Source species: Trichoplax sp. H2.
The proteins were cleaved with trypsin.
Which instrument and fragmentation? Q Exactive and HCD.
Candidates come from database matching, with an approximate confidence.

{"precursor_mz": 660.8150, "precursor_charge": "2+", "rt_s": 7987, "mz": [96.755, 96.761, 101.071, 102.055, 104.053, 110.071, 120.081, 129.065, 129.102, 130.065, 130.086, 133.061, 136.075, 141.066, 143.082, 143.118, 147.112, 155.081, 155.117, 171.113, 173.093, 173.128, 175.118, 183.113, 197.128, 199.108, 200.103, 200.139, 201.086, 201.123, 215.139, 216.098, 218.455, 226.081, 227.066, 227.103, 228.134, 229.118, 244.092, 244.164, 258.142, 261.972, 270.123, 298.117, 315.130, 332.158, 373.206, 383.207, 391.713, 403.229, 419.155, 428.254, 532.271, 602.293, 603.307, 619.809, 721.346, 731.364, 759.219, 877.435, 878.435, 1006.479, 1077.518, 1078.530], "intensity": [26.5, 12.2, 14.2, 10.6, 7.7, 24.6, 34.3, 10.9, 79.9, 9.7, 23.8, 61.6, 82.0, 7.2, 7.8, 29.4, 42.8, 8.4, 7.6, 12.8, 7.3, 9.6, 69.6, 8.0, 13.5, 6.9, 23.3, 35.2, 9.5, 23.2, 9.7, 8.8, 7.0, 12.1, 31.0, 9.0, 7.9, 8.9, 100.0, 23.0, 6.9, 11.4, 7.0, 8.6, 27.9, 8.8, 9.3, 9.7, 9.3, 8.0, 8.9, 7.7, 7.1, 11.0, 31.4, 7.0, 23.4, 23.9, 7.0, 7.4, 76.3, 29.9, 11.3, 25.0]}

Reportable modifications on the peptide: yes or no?
The answer is no.

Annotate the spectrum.
y1 (175.118), y3 (403.229), y4 (532.271), y5 (603.307), y6 (731.364), y7 (878.435), b2 (244.092), b3 (315.130), b2-H2O (226.081), b2-NH3 (227.066), a2 (216.098), imm. Q (101.071), imm. E (102.055), imm. F (120.081)

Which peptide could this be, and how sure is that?
DQAQFQAELDR (firm, 99%)

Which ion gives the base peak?
Assignment for m/z 244.092: b2, i.e. the first 2 residues (DQ), charge 1+.

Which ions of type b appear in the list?
b2 and b3.

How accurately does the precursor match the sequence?
The computed m/z is 660.8126; the error is therefore +3.7 ppm.